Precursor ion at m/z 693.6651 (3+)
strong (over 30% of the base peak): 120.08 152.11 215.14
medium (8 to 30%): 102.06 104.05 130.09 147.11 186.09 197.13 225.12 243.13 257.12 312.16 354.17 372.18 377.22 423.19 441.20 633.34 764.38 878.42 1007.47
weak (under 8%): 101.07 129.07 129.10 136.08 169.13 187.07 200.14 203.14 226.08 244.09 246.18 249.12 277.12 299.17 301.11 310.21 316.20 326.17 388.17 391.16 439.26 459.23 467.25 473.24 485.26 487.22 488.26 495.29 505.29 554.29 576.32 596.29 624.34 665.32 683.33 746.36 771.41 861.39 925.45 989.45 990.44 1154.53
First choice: EIELEDK[Crotonyl]FENMGAQMVK
Certainty: 99%
Mass error: +1.7 ppm | Backbone bonds with an ion: 12 of 16 | From protein: Chaperonin GroEL (groEL, P0A6F7) | Protein's organism: Escherichia coli
Peak labels:
* 101.07 = Imm-Q
* 102.06 = a1
* 104.05 = Imm-M
* 120.08 = Imm-F
* 129.07 = int GA
* 129.10 = y1-H2O
* 130.09 = y1-NH3
* 147.11 = y1
* 215.14 = a2
* 225.12 = b2-H2O
* 226.08 = int EN-H2O
* 243.13 = b2
* 244.09 = int EN
* 246.18 = y2
* 249.12 = int FE-CO
* 257.12 = int GAQ
* 277.12 = int FE
* 312.16 = int DK[Crotonyl]
* 354.17 = b3-H2O
* 372.18 = b3
* 377.22 = y3
* 388.17 = int MGAQ
* 391.16 = int FEN
* 423.19 = int EDK[Crotonyl]-H2O
* 441.20 = int EDK[Crotonyl]
* 459.23 = int DK[Crotonyl]F
* 467.25 = b4-H2O
* 473.24 = int K[Crotonyl]FE
* 485.26 = b4
* 488.26 = y4-NH3
* 576.32 = y5
* 596.29 = b5-H2O
* 633.34 = y6
* 764.38 = y7
* 861.39 = y8-NH3
* 878.42 = y8
* 925.45 = b7
* 989.45 = y9-H2O
* 990.44 = y9-NH3
* 1007.47 = y9
* 1154.53 = y10

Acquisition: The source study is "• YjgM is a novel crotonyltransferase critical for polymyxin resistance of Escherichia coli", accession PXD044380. The sample was obtained from Escherichia coli. Sample details: material: whole-cell protein; genotype: wild type; extract: crotonyl-lysine peptide enrichment. Protease for the digest: trypsin. For these measurements the instrument was Q Exactive and fragmentation was done by HCD.